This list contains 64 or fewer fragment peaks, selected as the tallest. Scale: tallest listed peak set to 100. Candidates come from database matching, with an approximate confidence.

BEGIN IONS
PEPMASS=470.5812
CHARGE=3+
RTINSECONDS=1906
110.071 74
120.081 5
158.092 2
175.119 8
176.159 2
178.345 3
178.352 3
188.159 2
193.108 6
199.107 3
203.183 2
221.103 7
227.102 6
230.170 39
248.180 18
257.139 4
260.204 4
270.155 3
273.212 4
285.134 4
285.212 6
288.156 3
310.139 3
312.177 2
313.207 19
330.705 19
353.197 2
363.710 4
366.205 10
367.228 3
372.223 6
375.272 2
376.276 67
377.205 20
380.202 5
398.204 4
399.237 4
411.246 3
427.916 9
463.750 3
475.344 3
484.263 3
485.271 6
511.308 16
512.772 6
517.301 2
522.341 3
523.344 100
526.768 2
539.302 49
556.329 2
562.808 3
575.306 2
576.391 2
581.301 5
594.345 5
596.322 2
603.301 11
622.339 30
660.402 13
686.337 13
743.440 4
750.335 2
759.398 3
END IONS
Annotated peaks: 376.276 -> y1 | 523.344 -> y2 | 660.402 -> y3 | 330.705 -> y3(2+) | 377.205 -> b1 | 603.301 -> b3 | 750.335 -> b4 | 743.440 -> y4-CH4SO | 539.302 -> b3-CH4SO | 686.337 -> b4-CH4SO | 575.306 -> a3 | 199.107 -> int(PE-CO) | 227.102 -> int(PE) | 257.139 -> int(HF-CO) | 285.134 -> int(HF) | 110.071 -> imm. H | 120.081 -> imm. F | 230.170 -> tag ion
Call: (+229.16)-M(+15.99)PEM(+15.99)HFK(+229.16)
Confidence: firm
Modified residues: a TMT 6/10/11-plex tag on the N-terminus, oxidation on M1, oxidation on M4 and a TMT 6/10/11-plex tag on K7 | Molecular formula: C57[13C]8H102N12[15N]2O16S2 | Monoisotopic mass: 1408.7249 Da | Mass error: -2.2 ppm | Explained intensity: 64% | Bond coverage: 5 of 6 | Order taken from the database: P2-E3

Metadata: The study covers Homo sapiens and Mus musculus. The sample: material: patient-derived xenograft tumor; clinical group: ER-positive breast cancer; fraction: 04. Proteolytic enzyme: trypsin. Measured on LTQ Orbitrap (HCD).